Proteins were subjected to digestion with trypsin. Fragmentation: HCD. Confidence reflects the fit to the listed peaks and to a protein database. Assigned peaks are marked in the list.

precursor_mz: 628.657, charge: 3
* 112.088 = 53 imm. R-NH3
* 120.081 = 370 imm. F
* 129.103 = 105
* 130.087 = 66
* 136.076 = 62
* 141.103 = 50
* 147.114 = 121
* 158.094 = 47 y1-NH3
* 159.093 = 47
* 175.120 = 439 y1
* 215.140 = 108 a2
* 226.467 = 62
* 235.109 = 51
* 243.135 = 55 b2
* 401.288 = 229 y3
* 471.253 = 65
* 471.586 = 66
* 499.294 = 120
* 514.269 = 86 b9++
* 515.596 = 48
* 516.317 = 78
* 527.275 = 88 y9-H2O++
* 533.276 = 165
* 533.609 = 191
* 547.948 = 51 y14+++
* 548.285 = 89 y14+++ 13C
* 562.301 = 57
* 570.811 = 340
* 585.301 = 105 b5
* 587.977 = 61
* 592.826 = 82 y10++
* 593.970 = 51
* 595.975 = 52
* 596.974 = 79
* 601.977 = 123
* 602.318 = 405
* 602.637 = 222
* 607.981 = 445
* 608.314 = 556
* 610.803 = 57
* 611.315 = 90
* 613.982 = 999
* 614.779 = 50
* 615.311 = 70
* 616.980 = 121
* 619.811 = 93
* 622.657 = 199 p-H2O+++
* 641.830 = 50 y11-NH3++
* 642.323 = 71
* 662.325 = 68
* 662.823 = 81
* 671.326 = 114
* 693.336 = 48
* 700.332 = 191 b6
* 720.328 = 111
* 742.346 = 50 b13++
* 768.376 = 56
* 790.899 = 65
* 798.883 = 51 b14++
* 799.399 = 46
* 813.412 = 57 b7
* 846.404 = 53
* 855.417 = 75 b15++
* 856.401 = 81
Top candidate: LEGERDITLGFVDLLR + a calcium ion in place of two protons (+37.947 Da) (site open)
Assignment confidence: 0.90
Observed mass: 1882.949 Da